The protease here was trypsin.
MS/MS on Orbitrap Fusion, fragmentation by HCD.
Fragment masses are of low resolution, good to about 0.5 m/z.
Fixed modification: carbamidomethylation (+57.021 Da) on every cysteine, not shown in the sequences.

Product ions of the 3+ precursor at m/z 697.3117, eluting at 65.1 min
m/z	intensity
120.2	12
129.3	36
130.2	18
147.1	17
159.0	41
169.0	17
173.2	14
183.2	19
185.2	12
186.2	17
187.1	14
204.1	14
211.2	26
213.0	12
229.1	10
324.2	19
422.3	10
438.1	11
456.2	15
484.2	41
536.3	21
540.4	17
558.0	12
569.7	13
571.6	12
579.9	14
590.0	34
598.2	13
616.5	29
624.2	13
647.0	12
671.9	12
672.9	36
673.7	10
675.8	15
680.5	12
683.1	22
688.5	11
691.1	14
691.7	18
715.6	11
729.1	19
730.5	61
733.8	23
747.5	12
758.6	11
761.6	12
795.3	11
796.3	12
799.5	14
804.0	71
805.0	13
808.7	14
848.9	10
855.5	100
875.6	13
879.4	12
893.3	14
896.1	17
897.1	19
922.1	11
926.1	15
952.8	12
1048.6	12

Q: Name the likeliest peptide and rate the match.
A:
1. (pyro)-QGEWFDLCRGPHMTSTGK	very strong, 99%

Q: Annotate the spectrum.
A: Imm-F (120.2), y1-H2O (129.3), y1 (147.1), Imm-W (159.0), b2 (169.0), y2-H2O (186.2), y2 (204.1), b4 (484.2), y10++ or y14+++ (536.3), y11++ (616.5), y6 (624.2), y12++ (672.9), y13++ (730.5), b12++ (733.8), b13++ (799.5), y14++ (804.0), b15++ (893.3), y15++ (897.1)

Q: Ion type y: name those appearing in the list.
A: y1, y2, y6, y11, y12, y13, y14 and y15.

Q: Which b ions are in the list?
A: b2, b4, b12, b13 and b15.